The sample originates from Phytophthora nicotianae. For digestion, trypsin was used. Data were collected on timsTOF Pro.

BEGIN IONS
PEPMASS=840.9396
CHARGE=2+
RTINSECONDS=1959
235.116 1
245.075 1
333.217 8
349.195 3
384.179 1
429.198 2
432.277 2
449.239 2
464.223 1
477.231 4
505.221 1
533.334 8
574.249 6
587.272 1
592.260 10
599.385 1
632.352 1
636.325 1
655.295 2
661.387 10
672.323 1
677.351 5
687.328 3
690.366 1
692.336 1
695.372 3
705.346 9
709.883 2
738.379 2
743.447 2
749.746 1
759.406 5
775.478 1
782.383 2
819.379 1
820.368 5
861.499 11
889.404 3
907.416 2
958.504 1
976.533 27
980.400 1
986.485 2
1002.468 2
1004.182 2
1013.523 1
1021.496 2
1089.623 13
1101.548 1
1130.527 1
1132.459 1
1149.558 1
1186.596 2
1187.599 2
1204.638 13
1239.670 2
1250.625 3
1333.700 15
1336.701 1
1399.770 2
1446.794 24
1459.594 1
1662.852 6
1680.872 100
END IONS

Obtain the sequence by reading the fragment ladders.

The precursor, m/z 840.9396 with charge state 2+, has neutral mass 1679.865 Da.

y series, reading in from the C-terminus, initial value water plus a proton (19.018):
y? 333.217: +314.199 = an open gap
y? 432.277: +99.060 = V
y? 533.334: +101.057 = T
y? 661.387: +128.053 = Q
y? 861.499: +200.112 = tentatively L/I + S, or T + V, order unknown
y? 976.533: +115.034 = D
y? 1089.623: +113.090 = L/I
y? 1204.638: +115.015 = D
y? 1333.700: +129.062 = E
y? 1446.794: +113.094 = L/I
Difference between MH+ and the last y ion: 234.08 = tentatively M(+15.99) + S, order unknown

b ions in order from the N-terminus, measured from a proton (1.007):
b? 477.231: +476.224 = an open gap
b? 592.260: +115.029 = D
b? 705.346: +113.086 = L/I
b? 820.368: +115.022 = D
b? 907.416: +87.048 = S

Given the precursor mass, the b ion at 907.416 and the y ion at 661.387 break bonds that are 113.08 apart: L/I

These steps get as far as [234.08]LEDLDSLQTV[314.199], leaving the gaps open. I and L are not distinguished.

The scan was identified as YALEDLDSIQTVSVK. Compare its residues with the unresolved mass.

YA weighs 234.100, for the gap of 234.08.
SVK weighs 314.195, for the gap of 314.199.
Its calculated mass is 1679.862 Da, and the precursor gives 1679.865.

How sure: high, 99%
Annotated peaks:
int. ED	245.08
y3	333.22
int. ALED	429.20
y4	432.28
a4	449.24
b4	477.23
y5	533.33
b5-H2O	574.25
b5	592.26
y6	661.39
a6	677.35
b6-H2O	687.33
b6	705.35
y14++	759.41
b7	820.37
y8	861.50
b8-H2O	889.40
b8	907.42
y9-H2O	958.50
y9	976.53
b9-H2O	1002.47
y10	1089.62
b10-H2O	1130.53
y11-NH3	1187.60
y11	1204.64
y12	1333.70
y13	1446.79
precursor	1680.87